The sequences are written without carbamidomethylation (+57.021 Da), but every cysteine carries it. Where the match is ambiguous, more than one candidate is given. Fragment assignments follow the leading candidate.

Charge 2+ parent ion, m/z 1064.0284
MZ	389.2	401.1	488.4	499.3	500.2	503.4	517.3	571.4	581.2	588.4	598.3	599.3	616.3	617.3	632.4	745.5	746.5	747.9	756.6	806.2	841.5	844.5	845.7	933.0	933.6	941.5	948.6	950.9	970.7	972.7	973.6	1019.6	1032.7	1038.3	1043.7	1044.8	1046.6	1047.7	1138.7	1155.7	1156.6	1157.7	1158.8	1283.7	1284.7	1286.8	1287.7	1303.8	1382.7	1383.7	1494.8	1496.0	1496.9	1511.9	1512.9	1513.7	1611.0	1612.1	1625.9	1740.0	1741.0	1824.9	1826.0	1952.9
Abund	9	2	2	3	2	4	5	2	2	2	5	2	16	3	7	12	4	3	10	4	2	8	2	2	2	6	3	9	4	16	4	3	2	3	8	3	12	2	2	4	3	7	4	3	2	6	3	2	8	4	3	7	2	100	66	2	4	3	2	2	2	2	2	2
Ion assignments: 503.4 [y5], 632.4 [y6 +E], 745.5 [y7 +I], 844.5 [y8 +V], 972.7 [y10 +GA], 1043.7 [y11 +A], 1157.7 [y12 +N], 1286.8 [y13 +E], 1511.9 [y15 +PQ], 756.6 [y15²⁺], 1611.0 [y16 +V], 806.2 [y16²⁺], 1740.0 [y17 +E], 950.9 [y18²⁺ +C], 517.3 [b4], 616.3 [b5 +V], 841.5 [b7 +PQ], 970.7 [b8 +E], 1155.7 [b10 +NA], 1283.7 [b12 +GA], 1382.7 [b13 +V], 1496.0 [b14 +I], 1824.9 [b17 +ESL], 1494.8 [y15-NH3], 499.3 [b4-H2O], 598.3 [b5-H2O], 617.3 [b5 isotope], 746.5 [y7 isotope], 845.7 [y8 isotope], 973.6 [y10 isotope], 1044.8 [y11 isotope], 1156.6 [b10 isotope], 1158.8 [y12 isotope], 1284.7 [b12 isotope], 1287.7 [y13 isotope], 1383.7 [b13 isotope], 1496.9 [b14 isotope], 1512.9 [y15 isotope], 1612.1 [y16 isotope], 1741.0 [y17 isotope], 1826.0 [b17 isotope]
Putative IDs:
* VQCEVPQENAGAVIESLGAR (prob. 99%)
PTMs: only the fixed ones; Organism: Staphylococcus aureus; Residues the ladder does not order: V1-Q2, P6-Q7, G11-A12, S16-L17, G18-R20

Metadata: Sampled organism(s): Staphylococcus aureus subsp. aureus str. Newman. The proteins had been digested by trypsin. MS/MS fragmentation: CID. Fragment masses are of low resolution, good to about 0.5 m/z.